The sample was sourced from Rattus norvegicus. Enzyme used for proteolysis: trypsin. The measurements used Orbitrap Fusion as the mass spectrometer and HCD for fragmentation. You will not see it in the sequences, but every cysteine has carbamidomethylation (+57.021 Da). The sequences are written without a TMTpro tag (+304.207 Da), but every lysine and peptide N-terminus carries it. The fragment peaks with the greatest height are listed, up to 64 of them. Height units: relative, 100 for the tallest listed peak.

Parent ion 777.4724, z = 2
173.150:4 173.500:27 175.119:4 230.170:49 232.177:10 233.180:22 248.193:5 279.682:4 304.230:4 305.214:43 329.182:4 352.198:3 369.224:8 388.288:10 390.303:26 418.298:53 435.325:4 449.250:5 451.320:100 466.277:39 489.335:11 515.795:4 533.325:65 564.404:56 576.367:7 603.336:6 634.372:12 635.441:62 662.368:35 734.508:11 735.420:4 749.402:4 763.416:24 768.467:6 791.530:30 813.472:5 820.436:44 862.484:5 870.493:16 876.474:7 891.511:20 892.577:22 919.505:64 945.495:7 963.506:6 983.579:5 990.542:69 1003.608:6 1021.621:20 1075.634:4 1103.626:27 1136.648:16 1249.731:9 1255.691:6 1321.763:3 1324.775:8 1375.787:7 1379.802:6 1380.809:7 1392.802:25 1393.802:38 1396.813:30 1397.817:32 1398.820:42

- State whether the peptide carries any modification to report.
  None.

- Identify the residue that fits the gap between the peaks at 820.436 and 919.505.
  A difference of 99.069 is observed; it matches valine (V), residue mass 99.068.

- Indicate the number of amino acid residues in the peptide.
  Peptide length = 9 residues.

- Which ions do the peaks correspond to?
  451.320 is y1; 564.404 is y2; 635.441 is y3; 734.508 is y4; 791.530 is y5; 892.577 is y6; 1021.621 is y7; 1136.648 is y8; 418.298 is b1; 533.325 is b2; 662.368 is b3; 763.416 is b4; 820.436 is b5; 919.505 is b6; 990.542 is b7; 1103.626 is b8; 1003.608 is y7-H2O; 390.303 is a1; 634.372 is a3; 735.420 is a4; 891.511 is a6; 1075.634 is a8; 768.467 is precursor-H2O 2+; 329.182 is TGVA internal; 305.214 is whole tag

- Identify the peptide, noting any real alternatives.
  LDETGVALK (99%)
Looks chimeric with: LASQGDSIGSQLGPIHPPPR (3+), giving 175.119 is y1; 369.224 is y3; 466.277 is y4; 489.335 is b2; 576.367 is b3; 603.336 is y5; 813.472 is y7; 870.493 is y8; 876.474 is b6; 963.506 is b7; 983.579 is y9; 1255.691 is y12